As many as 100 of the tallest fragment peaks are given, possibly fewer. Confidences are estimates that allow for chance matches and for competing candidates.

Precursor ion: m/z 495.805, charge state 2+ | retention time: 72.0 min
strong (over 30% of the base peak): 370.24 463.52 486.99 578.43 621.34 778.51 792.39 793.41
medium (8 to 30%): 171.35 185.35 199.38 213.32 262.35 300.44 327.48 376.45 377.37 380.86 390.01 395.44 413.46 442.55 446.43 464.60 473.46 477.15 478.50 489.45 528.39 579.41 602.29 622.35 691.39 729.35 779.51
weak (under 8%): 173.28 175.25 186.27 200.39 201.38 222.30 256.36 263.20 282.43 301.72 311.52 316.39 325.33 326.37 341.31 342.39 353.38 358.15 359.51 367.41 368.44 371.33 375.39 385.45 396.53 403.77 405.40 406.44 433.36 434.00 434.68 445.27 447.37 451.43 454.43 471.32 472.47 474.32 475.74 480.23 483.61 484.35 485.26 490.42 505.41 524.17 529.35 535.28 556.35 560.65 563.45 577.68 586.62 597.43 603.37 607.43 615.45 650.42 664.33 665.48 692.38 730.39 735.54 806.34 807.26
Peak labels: 185.35 -> a_2, 213.32 -> b_2, 300.44 -> b_3, 376.45 -> y_1, 390.01 -> y_5++, 395.44 -> b_4-H2O, 396.53 -> b_4-H2O isotope, 413.46 -> b_4, 446.43 -> y_2-NH3, 463.52 -> y_2, 464.60 -> y_2 isotope, 486.99 -> precursor-H2O++, 528.39 -> b_5, 529.35 -> b_5 isotope, 578.43 -> y_3, 579.41 -> y_3 isotope, 597.43 -> b_6-H2O, 615.45 -> b_6, 691.39 -> y_4, 692.38 -> y_4 isotope, 778.51 -> y_5, 779.51 -> y_5 isotope
Candidates, best first: {"LVSIDSK(tmt)": 0.90}
PTMs: a TMT 6/10/11-plex tag on K7; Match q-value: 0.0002; Precursor neutral mass: 989.595 Da

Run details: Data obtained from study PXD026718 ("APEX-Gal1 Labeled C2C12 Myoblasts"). Organism(s): Mus musculus. Experimental condition: strain: C2C12; material: myoblast cells; treatment: APEX-galectin-1 proximity labeling; extract: streptavidin enrichment of biotinylated proteins. Digestion enzyme: trypsin. Instrument: Orbitrap Fusion; fragmentation: CID. Fragment masses are of low resolution, good to about 0.5 m/z.